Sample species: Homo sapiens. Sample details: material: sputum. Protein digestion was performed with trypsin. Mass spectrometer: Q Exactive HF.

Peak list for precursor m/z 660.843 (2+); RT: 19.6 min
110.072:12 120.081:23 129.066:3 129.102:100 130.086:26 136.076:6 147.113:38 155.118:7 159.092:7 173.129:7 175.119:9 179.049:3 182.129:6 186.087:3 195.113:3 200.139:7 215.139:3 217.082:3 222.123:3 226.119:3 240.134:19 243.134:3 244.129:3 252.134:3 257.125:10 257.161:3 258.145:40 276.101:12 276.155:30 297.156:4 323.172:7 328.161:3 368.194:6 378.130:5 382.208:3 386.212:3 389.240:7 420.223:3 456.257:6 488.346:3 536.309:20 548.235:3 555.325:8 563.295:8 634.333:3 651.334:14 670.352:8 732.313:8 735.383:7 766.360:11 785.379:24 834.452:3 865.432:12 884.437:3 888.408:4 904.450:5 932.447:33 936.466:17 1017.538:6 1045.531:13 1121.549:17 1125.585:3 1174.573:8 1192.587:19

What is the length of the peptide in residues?
12 residues long.

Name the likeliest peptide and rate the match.
KAGQAVDDFIEK, 99%

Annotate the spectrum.
* 120.081 = Imm-F
* 129.066 = AG internal
* 129.102 = y(1)-H2O
* 130.086 = y(1)-NH3
* 147.113 = y(1)
* 182.129 = b(2)-H2O
* 186.087 = GQ internal
* 200.139 = b(2)
* 215.139 = IE-CO internal
* 240.134 = b(3)-NH3
* 243.134 = IE internal
* 257.125 = AGQ internal
* 257.161 = b(3)
* 258.145 = y(2)-H2O
* 276.155 = y(2)
* 328.161 = AGQA internal
* 368.194 = b(4)-NH3
* 378.130 = DDF internal
* 389.240 = y(3)
* 456.257 = b(5)
* 536.309 = y(4)
* 555.325 = b(6)
* 651.334 = y(5)
* 670.352 = b(7)
* 766.360 = y(6)
* 785.379 = b(8)
* 865.432 = y(7)
* 904.450 = a(9)
* 932.447 = b(9)
* 936.466 = y(8)
* 1017.538 = a(10)
* 1045.531 = b(10)
* 1121.549 = y(10)
* 1174.573 = b(11)
* 1192.587 = y(11)

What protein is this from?
6-phosphogluconate dehydrogenase, decarboxylating (PGD, P52209), residues 76 to 87.

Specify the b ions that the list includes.
b2, b3, b5, b6, b7, b8, b9, b10 and b11.